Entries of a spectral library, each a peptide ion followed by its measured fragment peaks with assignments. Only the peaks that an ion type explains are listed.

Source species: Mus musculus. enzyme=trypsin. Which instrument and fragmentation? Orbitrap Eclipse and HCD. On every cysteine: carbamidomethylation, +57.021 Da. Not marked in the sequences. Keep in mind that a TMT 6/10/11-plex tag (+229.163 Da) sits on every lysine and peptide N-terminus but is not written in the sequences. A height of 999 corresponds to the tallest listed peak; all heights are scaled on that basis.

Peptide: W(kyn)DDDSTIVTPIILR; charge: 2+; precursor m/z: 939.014
158.092 160 y1-NH3
175.119 853 y1
183.149 314 internal PI-CO
211.144 456 internal PI
230.170 999 tag ion
271.176 211 y2-NH3
288.203 172 y2
312.192 153 internal TPI
324.228 267 internal PII
420.244 326 b1
535.271 501 b2
594.397 168 y5-NH3
611.424 372 y5
650.298 531 b3
712.471 156 y6
765.325 711 b4
811.539 191 y7
852.356 288 b5
924.623 161 y8
925.409 203 a6
935.393 504 b6-H2O
953.404 799 b6
1038.493 199 a7
1048.477 207 b7-H2O
1066.488 518 b7
1112.702 931 y10
1165.556 339 b8
1227.729 511 y11
1248.592 258 b9-H2O
1266.604 219 b9
1342.755 387 y12
1457.781 232 y13
Confidence in the match: strong, 90%